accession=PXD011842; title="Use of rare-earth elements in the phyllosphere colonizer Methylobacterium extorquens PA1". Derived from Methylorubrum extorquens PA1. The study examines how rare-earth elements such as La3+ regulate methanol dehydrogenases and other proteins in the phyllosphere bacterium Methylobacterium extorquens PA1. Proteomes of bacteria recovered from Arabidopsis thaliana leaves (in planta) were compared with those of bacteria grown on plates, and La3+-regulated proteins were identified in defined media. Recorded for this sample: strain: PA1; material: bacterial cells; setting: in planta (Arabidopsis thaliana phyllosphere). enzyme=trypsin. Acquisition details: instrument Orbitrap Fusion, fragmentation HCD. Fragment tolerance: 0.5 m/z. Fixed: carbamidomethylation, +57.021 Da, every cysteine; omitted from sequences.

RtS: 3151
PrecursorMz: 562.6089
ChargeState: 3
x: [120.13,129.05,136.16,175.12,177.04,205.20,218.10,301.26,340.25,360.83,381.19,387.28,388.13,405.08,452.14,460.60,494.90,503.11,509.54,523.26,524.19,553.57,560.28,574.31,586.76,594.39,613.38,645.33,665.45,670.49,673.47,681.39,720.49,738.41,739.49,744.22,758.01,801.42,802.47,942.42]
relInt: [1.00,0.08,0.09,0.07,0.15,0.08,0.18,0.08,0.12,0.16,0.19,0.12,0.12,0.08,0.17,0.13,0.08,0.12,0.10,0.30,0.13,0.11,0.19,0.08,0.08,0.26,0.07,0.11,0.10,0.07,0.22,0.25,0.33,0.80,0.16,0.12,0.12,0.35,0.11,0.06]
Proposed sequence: MAHYGLAGFGSAAAYAK (prob. 99%)
Monoisotopic mass: 1684.8032 Da
Bonds covered: 12 of 16
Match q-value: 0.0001
Observed mass: 1684.805 Da
Order taken from the database: M1-H3, Y4-G5, A16-K17
Labelled peaks: immonium F 120.13, y1-18 129.05, immonium Y 136.16, a2 175.12, y2 218.10, b3 340.25, y8-18^2 360.83, y3 381.19, y4 452.14, b4 or b10^2 503.11, y5 523.26, y5 isotope 524.19, b5 560.28, y6 594.39, b6 673.47, y7 681.39, y8 738.41, y8 isotope 739.49, b7 744.22, b8 801.42, b8 isotope 802.47, y10 942.42